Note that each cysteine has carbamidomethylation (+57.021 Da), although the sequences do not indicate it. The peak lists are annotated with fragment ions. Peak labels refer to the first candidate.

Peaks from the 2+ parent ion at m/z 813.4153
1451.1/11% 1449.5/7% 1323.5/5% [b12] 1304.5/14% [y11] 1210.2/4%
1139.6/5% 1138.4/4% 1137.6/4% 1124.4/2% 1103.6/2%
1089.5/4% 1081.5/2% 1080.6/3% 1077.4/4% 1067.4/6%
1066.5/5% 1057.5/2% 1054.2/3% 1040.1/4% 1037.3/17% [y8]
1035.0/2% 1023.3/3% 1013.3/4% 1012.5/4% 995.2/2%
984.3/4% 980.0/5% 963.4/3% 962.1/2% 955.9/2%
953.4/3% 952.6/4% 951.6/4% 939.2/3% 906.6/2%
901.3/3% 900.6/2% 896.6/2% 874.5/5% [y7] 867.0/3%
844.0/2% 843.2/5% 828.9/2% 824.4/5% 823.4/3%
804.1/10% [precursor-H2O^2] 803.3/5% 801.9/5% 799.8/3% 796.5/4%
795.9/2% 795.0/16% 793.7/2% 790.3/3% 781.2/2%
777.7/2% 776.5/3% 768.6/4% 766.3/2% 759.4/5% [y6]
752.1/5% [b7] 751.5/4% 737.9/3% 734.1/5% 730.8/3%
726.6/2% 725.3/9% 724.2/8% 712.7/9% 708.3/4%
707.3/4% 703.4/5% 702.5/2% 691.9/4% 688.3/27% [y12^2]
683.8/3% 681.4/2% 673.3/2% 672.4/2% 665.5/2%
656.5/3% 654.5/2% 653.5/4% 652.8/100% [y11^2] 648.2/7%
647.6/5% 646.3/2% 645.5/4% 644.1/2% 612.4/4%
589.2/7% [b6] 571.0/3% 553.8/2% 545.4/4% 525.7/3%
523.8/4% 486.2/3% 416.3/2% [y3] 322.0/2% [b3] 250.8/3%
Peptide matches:
* SYAPGLYDLTELQR (secure)
Theoretical neutral mass: 1624.8097 Da | Error: +3.9 ppm | Share of listed intensity explained: 38% | Bond coverage: 7 of 13 | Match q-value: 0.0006 | From protein: DNA topoisomerase 3 (topB, A0A2T5ICN5) | Species: Trichococcus patagoniensis | Stretches of unproven order: S1-Y2, P4-L6, L9-E11, Q13-R14

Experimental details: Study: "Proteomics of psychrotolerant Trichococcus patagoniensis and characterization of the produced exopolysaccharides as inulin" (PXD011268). Sample from Trichococcus patagoniensis. Sample conditions: strain: DSM 18806T; material: cells; treatment: growth at 30 °C; extract: French press lysate, in-gel tryptic digest; fraction: gel slice a. Peptides were produced with trypsin as the protease. Instrument and fragmentation method: LTQ Orbitrap, CID. Fragments were measured at unit resolution, so match them within 0.5 m/z.